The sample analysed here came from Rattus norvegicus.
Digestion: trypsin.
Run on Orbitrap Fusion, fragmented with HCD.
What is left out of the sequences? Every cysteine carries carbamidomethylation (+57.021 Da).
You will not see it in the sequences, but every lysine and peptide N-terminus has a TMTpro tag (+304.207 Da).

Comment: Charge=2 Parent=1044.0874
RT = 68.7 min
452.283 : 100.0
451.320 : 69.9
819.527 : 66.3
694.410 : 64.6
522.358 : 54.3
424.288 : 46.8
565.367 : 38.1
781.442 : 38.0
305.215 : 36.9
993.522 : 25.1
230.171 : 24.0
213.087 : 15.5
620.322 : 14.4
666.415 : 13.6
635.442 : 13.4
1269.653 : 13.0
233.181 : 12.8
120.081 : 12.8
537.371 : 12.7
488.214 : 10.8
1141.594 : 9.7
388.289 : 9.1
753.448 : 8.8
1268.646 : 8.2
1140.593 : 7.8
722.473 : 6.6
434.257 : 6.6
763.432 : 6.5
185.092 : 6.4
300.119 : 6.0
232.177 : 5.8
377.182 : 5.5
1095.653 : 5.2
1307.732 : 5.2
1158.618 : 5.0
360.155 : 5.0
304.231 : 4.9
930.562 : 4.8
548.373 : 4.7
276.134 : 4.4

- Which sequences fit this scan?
  FLESPDFQPSIAK
Confidence: 0.99
Other possibilities: none

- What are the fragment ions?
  {"b1": 452.283, "y1": 451.320, "y5": 819.527, "b3": 694.410, "y2": 522.358, "a1": 424.288, "b2": 565.367, "b4": 781.442, "tag ion": 305.215, "b6": 993.522, "internal PD": 213.087, "a3": 666.415, "y3": 635.442, "imm. F": 120.081, "a2": 537.371, "internal PDFQ": 488.214, "b7 isotope": 1141.594, "a4": 753.448, "b8": 1268.646, "b7": 1140.593, "y4": 722.473, "b4-18": 763.432, "internal SP": 185.092, "internal SPD": 300.119, "internal PDF": 360.155, "y6-17": 930.562, "internal FQ": 276.134}

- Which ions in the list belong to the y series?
  y1, y2, y3, y4 and y5.

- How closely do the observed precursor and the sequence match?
  The calculated m/z comes out at 1044.0871, for an error of +0.3 ppm.

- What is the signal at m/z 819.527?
  m/z 819.527 = y5; the last 5 residues (PSIAK), charge 1+.